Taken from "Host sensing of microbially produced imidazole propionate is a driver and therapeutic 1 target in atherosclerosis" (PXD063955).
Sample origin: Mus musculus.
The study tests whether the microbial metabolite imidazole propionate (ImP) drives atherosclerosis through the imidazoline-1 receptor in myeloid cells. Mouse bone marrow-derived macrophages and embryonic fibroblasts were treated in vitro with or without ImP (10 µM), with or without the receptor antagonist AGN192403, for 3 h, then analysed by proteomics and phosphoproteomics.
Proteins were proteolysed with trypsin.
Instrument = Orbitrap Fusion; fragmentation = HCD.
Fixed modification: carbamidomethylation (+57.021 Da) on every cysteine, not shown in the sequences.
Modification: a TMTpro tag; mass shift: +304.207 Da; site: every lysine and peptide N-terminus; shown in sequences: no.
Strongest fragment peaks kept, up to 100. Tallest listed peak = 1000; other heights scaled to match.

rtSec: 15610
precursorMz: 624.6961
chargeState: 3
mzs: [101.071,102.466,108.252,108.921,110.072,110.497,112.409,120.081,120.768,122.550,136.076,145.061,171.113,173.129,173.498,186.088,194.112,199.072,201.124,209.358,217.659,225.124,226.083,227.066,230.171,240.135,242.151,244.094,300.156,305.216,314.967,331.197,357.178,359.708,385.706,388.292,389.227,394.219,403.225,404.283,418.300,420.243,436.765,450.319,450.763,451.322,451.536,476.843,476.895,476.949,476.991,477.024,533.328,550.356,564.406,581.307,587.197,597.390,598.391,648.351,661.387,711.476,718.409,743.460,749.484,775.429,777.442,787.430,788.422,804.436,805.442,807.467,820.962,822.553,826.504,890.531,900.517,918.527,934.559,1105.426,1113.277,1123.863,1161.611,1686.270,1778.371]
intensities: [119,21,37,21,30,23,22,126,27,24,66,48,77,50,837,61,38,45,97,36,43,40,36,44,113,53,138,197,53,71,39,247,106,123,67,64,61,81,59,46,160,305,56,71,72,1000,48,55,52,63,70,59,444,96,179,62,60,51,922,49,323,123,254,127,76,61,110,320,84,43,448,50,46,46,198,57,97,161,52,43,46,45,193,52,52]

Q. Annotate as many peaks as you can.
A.
101.071,imm. Q
120.081,imm. F
145.061,internal GS
173.129,internal SL-CO
186.088,internal QG
201.124,internal SL
242.151,internal IQ
244.094,internal QD
305.216,whole tag
357.178,internal LQD
420.243,b1+
451.322,y1+
533.328,b2+
598.391,y2+
661.387,b3+
711.476,y3+
718.409,b4+
777.442,a5+
787.430,b5-H2O+
788.422,b5-NH3+
805.442,b5+
826.504,y4+
890.531,a6+
900.517,b6-H2O+
918.527,b6+
1161.611,b8+

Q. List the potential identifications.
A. DIQGSLQDIFK
Confidence: firm, 99%

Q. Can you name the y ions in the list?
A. y1, y2, y3 and y4.

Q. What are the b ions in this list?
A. b1, b2, b3, b4, b5, b6 and b8.

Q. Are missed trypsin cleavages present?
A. It has none.

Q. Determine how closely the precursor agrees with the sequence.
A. The m/z should be 624.6956 in theory, so the error is +0.8 ppm.